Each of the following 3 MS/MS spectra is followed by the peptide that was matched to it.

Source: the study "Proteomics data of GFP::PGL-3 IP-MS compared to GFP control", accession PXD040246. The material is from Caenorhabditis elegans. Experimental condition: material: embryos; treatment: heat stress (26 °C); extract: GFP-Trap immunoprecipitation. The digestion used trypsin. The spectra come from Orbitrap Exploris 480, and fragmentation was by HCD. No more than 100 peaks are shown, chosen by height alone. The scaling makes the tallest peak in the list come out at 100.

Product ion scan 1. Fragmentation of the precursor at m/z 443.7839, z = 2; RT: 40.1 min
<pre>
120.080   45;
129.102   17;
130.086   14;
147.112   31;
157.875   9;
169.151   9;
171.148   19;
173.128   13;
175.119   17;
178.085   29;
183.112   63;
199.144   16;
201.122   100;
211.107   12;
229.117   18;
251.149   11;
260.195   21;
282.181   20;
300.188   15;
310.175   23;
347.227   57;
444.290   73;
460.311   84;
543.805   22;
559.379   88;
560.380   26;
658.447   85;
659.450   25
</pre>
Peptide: EVVVLSLK - secure
Modifications: none
Matched intensity: 68%
Protein's organism: Caenorhabditis elegans
Explained peaks:
* 129.102 = y1-H2O
* 130.086 = y1-NH3
* 147.112 = y1
* 171.148 = int VV-CO
* 199.144 = int VV
* 201.122 = a2
* 211.107 = b2-H2O
* 229.117 = b2
* 260.195 = y2
* 300.188 = a3
* 310.175 = b3-H2O
* 347.227 = y3
* 460.311 = y4
* 559.379 = y5
* 560.380 = y5 iso1
* 658.447 = y6
* 659.450 = y6 iso1

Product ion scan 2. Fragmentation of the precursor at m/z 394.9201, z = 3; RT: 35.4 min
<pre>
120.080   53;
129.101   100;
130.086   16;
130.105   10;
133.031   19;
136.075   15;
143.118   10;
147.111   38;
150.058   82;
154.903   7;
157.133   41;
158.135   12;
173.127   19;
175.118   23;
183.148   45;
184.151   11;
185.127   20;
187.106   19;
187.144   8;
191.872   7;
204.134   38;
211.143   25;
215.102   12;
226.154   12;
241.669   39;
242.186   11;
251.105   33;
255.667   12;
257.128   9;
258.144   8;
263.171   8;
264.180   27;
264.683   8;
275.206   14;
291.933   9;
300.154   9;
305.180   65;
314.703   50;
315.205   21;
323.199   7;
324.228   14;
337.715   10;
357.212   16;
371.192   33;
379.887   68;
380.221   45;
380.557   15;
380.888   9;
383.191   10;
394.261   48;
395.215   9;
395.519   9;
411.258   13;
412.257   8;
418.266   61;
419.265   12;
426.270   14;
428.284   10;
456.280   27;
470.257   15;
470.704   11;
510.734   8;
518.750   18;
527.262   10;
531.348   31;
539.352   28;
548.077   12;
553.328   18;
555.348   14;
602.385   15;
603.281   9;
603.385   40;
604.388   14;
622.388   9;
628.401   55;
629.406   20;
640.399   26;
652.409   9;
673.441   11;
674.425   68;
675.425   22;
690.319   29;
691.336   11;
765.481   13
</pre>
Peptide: IKDVVPIITGK - secure
Modifications: none
Matched intensity: 34%
Protein's organism: Caenorhabditis elegans
Explained peaks:
* 129.101 = y1-H2O
* 130.086 = y1-NH3
* 130.105 = y1-H2O iso1
* 147.111 = y1
* 187.106 = y2-NH3
* 204.134 = y2
* 242.186 = b2
* 305.180 = y3
* 314.703 = y6++
* 315.205 = y6++ iso1
* 324.228 = int PII
* 357.212 = b3
* 418.266 = y4
* 419.265 = y4 iso1
* 428.284 = a4
* 456.280 = b4
* 531.348 = y5
* 555.348 = b5
* 628.401 = y6
* 629.406 = y6 iso1
* 652.409 = b6
* 765.481 = b7

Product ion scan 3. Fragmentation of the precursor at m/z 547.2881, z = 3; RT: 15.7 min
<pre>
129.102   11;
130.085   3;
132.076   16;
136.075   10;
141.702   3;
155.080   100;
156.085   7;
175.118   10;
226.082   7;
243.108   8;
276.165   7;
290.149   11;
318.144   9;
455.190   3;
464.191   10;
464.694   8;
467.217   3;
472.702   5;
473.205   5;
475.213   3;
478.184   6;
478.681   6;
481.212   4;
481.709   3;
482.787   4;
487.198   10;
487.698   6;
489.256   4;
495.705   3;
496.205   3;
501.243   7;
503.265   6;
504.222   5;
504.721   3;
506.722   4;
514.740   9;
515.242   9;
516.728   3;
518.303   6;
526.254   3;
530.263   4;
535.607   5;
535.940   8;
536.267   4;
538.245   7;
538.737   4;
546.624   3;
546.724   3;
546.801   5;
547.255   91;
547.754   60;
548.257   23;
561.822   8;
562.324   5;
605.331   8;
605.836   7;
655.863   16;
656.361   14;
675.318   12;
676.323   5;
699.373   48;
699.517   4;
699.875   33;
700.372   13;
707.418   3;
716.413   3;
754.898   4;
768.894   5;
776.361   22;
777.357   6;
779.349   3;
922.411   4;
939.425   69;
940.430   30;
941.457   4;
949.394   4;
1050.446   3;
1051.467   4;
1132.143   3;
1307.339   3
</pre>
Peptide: NQSTSSATRPLPQPR - secure
Modifications: none
Matched intensity: 22%
Protein's organism: Caenorhabditis elegans
Explained peaks:
* 175.118 = y1
* 226.082 = b2-NH3
* 243.108 = b2
* 467.217 = b9++
* 482.787 = y8++
* 518.303 = y9++
* 561.822 = y10++
* 562.324 = y10++ iso1
* 605.331 = y11++
* 605.836 = y11++ iso1
* 655.863 = y12++
* 656.361 = y12++ iso1
* 699.373 = y13++
* 699.875 = y13++ iso1
* 700.372 = y13++ iso2
* 707.418 = y6
* 754.898 = y14-NH3++